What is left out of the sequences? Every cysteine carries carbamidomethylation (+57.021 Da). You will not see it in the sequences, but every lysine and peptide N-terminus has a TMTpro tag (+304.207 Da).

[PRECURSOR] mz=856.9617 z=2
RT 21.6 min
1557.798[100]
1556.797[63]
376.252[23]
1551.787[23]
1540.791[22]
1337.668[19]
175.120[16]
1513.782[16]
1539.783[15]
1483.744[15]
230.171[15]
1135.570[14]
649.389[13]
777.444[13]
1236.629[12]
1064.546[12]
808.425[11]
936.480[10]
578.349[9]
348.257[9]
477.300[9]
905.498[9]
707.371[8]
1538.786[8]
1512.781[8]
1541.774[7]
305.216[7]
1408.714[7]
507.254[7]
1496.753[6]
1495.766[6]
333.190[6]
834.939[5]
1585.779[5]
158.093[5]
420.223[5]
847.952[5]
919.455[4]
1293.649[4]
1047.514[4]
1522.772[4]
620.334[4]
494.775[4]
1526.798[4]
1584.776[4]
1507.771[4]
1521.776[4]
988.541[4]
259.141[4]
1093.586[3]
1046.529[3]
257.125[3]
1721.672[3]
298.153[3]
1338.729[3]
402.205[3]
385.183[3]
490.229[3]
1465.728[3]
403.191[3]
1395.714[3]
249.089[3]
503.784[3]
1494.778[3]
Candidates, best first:
1. ATTAQQTSLSSGTR (0.99)
Chemical formula: C63[13C]7H122N20[15N]2O27 | Calculated mass: 1711.9025 Da | Mass error: +3.7 ppm | Matched intensity: 43% | Backbone bonds with an ion: 12 of 13 | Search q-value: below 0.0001 | Protein match: SURP and G-patch domain-containing protein 2 (Sugp2, Q8CH09) | Position in protein: 679-692 | Organism: Mus musculus
Peak labels:
175.12	y1 +R
333.19	y3 +GT
420.22	y4 +S
507.25	y5 +S
620.33	y6 +L
707.37	y7 +S
808.43	y8 +T
936.48	y9 +Q
1064.55	y10 +Q
1135.57	y11 +A
1236.63	y12 +T
1337.67	y13 +T
376.25	b1 +A
477.30	b2 +T
578.35	b3 +T
649.39	b4 +A
777.44	b5 +Q
905.50	b6 +Q
1093.59	b8 +TS
1538.79	b13
158.09	y1-17
259.14	y2-17
402.21	y4-18
403.19	y4-17
490.23	y5-17
919.46	y9-17
1046.53	y10-18
1047.51	y10-17
988.54	b7-18
1521.78	b13-17
348.26	a1
847.95	precursor-18^2
257.13	int. QQ
305.22	intact tag
1522.77	b13-17+i

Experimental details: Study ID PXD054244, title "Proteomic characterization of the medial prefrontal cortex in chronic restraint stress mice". The sample was taken from Mus musculus. Conditions of this sample: material: medial prefrontal cortex. Digested with trypsin. The experiment used Orbitrap Fusion Lumos as its mass spectrometer.